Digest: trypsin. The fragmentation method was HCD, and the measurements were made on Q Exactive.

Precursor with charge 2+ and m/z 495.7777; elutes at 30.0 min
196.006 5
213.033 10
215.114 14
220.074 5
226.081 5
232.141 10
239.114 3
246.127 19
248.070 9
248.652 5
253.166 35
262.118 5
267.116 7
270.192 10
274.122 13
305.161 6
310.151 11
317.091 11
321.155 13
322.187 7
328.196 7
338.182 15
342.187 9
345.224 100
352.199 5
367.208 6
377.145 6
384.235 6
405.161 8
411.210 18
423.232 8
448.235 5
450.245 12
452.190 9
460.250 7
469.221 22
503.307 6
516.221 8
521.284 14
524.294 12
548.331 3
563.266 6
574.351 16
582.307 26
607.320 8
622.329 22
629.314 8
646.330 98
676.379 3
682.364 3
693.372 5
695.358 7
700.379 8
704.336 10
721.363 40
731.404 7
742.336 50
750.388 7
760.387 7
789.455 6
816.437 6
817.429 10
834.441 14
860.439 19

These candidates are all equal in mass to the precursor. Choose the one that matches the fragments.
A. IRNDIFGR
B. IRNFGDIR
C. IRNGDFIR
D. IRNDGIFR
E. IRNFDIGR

The answer is E. The b and y ion matches total 6 for A, 6 for B, 5 for C, 6 for D and 9 for E.

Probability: 0.99
Fragment annotation:
232.141: y2
345.224: y3
460.250: y4
607.320: y5
721.363: y6
270.192: b2
384.235: b3
646.330: b5
816.437: b7
215.114: y2-NH3
328.196: y3-NH3
704.336: y6-NH3
860.439: y7-NH3
253.166: b2-NH3
367.208: b3-NH3
262.118: int(NF)
377.145: int(NFD)